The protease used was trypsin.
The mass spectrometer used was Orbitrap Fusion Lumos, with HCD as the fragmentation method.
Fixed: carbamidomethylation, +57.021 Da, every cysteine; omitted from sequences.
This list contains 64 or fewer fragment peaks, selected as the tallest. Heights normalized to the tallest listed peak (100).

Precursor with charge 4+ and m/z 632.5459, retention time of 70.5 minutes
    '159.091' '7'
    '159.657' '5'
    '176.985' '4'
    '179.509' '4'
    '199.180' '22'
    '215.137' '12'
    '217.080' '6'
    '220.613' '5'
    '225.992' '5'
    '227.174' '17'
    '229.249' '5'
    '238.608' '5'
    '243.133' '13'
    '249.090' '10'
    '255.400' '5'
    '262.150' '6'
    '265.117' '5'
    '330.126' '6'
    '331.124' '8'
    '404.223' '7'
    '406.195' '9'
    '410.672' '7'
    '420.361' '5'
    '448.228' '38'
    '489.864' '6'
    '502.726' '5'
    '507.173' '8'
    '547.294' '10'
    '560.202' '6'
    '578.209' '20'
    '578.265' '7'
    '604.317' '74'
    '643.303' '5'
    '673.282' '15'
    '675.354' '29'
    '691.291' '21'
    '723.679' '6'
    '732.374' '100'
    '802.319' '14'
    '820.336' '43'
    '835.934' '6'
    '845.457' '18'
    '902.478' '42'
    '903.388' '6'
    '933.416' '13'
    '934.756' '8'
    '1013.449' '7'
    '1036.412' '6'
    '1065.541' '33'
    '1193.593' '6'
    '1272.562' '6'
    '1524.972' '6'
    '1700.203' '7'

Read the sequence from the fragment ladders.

With m/z 632.5459 and charge 4+, the precursor has a neutral mass of 2526.154 Da.

y series, read from the C-terminus, starting from water plus a proton (19.018):
y2 262.150: +243.132 = possibly D + K, or R + S (order not shown)
y3 448.228: +186.078 = W
y4 547.294: +99.066 = V
y5 604.317: +57.023 = G
y6 675.354: +71.037 = A
y7 732.374: +57.020 = G
y8 845.457: +113.083 = L/I
y9 902.478: +57.021 = G
y10 1065.541: +163.063 = Y
y11 1193.593: +128.052 = Q
Step from the last y ion to MH+: 1333.57 = a stretch of undetermined residues

b ions in order from the N-terminus, measured from a proton (1.007):
b2 249.090: +248.083 = possibly M(+15.99) + T (order not shown)
b4 507.173: +258.083 = maybe E + E
b5 578.209: +71.036 = A
b6 691.291: +113.082 = L/I
b7 820.336: +129.045 = E
b8 933.416: +113.080 = L/I

b 933.416 plus y 1193.593 differs from the neutral mass plus two protons by 401.16 = a stretch of undetermined residues

Partial sequence: [248.083 Da][258.083 Da]ALEL[401.16 Da]QYGLGAGVW[243.132 Da]. Read L as L or I.

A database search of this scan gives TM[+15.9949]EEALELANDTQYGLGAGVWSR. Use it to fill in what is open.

The gap of 248.083 is TM[+15.9949], calculated 248.083.
The gap of 258.083 is EE, calculated 258.085.
The gap of 401.16 is ANDT, calculated 401.155.
The gap of 243.132 is SR, calculated 243.133.
Its calculated mass is 2526.170 Da, and the precursor gives 2526.154.

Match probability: 0.99
Peaks accounted for:
159.09  imm W
215.14  LE-CO internal
217.08  DT internal
243.13  LE internal
249.09  b2
262.15  y2
330.13  EEA internal
331.12  NDT internal
448.23  y3
507.17  b4
547.29  y4
560.20  b5-H2O
578.21  b5
604.32  y5
673.28  b6-H2O
675.35  y6
691.29  b6
732.37  y7
802.32  b7-H2O
820.34  b7
845.46  y8
902.48  y9
933.42  b8
1065.54  y10
1193.59  y11